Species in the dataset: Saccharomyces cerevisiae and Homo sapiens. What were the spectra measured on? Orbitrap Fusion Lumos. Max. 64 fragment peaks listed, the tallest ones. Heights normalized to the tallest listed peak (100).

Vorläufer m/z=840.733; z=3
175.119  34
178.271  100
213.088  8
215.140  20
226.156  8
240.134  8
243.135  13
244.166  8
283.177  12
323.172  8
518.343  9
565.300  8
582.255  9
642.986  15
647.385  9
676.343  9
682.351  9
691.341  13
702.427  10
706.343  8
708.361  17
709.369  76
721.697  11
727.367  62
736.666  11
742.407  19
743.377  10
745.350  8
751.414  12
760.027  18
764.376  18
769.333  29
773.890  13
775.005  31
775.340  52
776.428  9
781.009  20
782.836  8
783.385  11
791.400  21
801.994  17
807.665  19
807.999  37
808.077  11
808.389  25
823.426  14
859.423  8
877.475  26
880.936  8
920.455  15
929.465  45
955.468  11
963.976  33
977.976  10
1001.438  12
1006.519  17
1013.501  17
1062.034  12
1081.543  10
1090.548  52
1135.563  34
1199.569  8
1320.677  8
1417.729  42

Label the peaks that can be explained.
175.119 [y1], 213.088 [int. PD], 215.140 [a2], 243.135 [b2], 283.177 [int. PGK], 518.343 [y4], 565.300 [b6-H3PO4], 647.385 [y5], 709.369 [y12 2+], 760.027 [y20 3+], 773.890 [y13 2+], 776.428 [y6], 808.077 [precursor-H3PO4 3+], 823.426 [y14 2+], 877.475 [y7], 880.936 [y15 2+], 920.455 [y16-H2O 2+], 929.465 [y16 2+], 963.976 [y17-H3PO4 2+], 1006.519 [y8], 1013.501 [y18-H3PO4 2+], 1062.034 [y19-H3PO4 2+], 1090.548 [y20-H3PO4 2+], 1135.563 [y9], 1320.677 [y11], 1417.729 [y12]

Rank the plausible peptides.
LEGPVS(ph)PDVEPGKEETEESKKR 0.99